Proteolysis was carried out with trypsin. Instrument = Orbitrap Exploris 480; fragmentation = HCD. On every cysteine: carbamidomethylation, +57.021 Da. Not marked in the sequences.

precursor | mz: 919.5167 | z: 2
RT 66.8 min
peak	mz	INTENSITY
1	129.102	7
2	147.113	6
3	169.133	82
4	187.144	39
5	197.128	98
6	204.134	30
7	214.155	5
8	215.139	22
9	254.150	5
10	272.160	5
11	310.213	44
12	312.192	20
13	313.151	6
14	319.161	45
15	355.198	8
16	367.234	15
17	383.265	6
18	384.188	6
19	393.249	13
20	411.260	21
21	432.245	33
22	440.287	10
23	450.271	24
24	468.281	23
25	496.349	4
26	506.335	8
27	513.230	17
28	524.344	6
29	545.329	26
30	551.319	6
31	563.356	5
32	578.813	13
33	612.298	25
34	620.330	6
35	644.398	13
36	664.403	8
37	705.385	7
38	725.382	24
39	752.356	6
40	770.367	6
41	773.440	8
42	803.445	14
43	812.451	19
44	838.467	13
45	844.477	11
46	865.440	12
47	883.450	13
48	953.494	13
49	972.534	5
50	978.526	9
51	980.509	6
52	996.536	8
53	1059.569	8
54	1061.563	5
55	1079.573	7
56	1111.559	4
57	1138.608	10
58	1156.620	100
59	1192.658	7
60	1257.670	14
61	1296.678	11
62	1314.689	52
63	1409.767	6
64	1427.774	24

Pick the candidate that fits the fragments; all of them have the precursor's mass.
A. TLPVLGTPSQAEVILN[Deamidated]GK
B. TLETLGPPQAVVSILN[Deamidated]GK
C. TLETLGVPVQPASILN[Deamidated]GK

A, sequence TLPVLGTPSQAEVILN[Deamidated]GK.

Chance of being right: 99%
Fragment matches:
y1	147.113
y2	204.134
y3	319.161
y4	432.245
y5	545.329
y6	644.398
y7	773.440
y8	844.477
y9	972.534
y10	1059.569
y11	1156.620
y11^2+	578.813
y12	1257.670
y13	1314.689
y14	1427.774
y16^2+	812.451
b2	215.139
b3	312.192
b4	411.260
b5	524.344
y1-18	129.102
y11-18	1138.608
y12-18^2+	620.330
y13-18	1296.678
y14-18	1409.767
y14-18^2+	705.385
y16-18^2+	803.445
b2-18	197.128
b4-18	393.249
b5-18	506.335
b6-18	563.356
b7-18	664.403
a2	187.144
a4	383.265
a5	496.349
internal LGT-18	254.150
internal LGT	272.160
internal LPV	310.213
internal PSQ	313.151
internal PVLG	367.234
internal PSQA	384.188
internal PVLGT	468.281
internal PSQAE	513.230
internal PSQAEV	612.298